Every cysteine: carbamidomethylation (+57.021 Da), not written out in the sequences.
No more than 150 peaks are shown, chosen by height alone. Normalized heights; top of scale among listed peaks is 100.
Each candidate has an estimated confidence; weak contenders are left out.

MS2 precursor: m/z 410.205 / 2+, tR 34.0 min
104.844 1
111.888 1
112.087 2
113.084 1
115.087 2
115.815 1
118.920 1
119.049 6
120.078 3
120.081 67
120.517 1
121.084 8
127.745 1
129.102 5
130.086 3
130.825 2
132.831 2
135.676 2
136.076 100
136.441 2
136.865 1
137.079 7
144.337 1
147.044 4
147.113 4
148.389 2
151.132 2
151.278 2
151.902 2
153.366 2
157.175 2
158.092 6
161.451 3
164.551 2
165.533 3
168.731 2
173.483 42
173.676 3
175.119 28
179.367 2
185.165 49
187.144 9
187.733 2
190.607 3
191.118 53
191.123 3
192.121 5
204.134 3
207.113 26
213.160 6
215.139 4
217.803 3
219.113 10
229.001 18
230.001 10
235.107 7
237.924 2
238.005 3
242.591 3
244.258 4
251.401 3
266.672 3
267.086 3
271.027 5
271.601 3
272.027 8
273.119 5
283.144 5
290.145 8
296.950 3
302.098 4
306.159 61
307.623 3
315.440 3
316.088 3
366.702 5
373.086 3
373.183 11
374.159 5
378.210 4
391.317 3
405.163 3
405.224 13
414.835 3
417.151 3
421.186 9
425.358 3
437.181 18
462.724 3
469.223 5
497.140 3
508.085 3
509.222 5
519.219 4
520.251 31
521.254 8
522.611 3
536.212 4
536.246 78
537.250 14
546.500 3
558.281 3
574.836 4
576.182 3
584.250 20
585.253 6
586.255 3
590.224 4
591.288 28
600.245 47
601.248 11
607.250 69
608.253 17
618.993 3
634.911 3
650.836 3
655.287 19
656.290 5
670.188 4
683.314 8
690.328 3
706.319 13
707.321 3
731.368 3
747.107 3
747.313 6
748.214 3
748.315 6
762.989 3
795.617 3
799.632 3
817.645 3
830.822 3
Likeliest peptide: LVADDMR
Chance of being right: 99%
Modifications: none
Calculated monoisotopic mass: 818.3956 Da
Share of listed intensity explained: 22%
Bond coverage: 6 of 6
Protein match: Fungal lipase-type domain-containing protein (CHLRE_09g390615v5, A0A2K3DE56)
Position in protein: 357-363
Taxon: Chlamydomonas reinhardtii
Labelled peaks:
mz,ion
112.087,imm R-NH3
158.092,y1-NH3
175.119,y1
185.165,a2
213.160,b2
302.098,int. ADD
306.159,y2
421.186,y3
536.212,y4
590.224,y5-NH3
607.250,y5
608.253,y5 iso1
706.319,y6
707.321,y6 iso1

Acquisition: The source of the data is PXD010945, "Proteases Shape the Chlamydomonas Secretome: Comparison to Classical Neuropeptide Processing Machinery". Sample from Chlamydomonas reinhardtii. The sample was digested using trypsin. Fragment spectra were generated by HCD and measured on Orbitrap Fusion.